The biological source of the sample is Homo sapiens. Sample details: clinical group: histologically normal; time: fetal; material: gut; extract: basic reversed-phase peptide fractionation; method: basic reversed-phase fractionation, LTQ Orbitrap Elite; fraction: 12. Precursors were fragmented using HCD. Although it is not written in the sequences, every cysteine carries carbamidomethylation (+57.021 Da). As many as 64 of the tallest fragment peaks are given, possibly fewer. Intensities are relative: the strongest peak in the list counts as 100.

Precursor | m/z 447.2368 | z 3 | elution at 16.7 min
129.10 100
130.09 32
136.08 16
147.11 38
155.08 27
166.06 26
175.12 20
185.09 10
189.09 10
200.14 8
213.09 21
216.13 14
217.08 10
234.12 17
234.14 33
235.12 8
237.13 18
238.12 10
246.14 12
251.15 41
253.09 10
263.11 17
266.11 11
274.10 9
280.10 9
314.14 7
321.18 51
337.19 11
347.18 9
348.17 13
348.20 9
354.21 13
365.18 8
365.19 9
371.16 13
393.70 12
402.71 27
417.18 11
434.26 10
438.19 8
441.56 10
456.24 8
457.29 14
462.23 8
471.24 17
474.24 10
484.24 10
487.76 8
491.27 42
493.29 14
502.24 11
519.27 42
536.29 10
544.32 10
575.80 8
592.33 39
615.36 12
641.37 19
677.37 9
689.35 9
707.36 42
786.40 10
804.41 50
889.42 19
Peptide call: (+43.01)-KQVHPDTGISSK
Posterior probability: 0.99
Could also be: none found
Mass error: -0.5 ppm
Bond coverage: 8 of 11
Measured neutral mass: 1338.689 Da
Fragment annotation: 129.10 y1-H2O, 130.09 y1-NH3, 147.11 y1, 185.09 int PD-CO, 189.09 int DT-CO, 213.09 int PD, 216.13 y2-H2O, 217.08 int DT, 234.14 y2, 235.12 int HP, 237.13 int VH, 274.10 int DTG, 314.14 int PDT, 321.18 y3, 365.19 int QVH, 371.16 int PDTG, 393.70 y8-H2O²⁺, 402.71 y8²⁺, 434.26 y4, 441.56 parent-NH3³⁺, 462.23 y9-H2O²⁺, 471.24 y9²⁺, 484.24 int PDTGI, 519.27 b4-NH3, 536.29 b4, 575.80 y11-H2O²⁺, 592.33 y6, 689.35 y7-H2O, 707.36 y7, 786.40 y8-H2O, 804.41 y8, 889.42 b8-NH3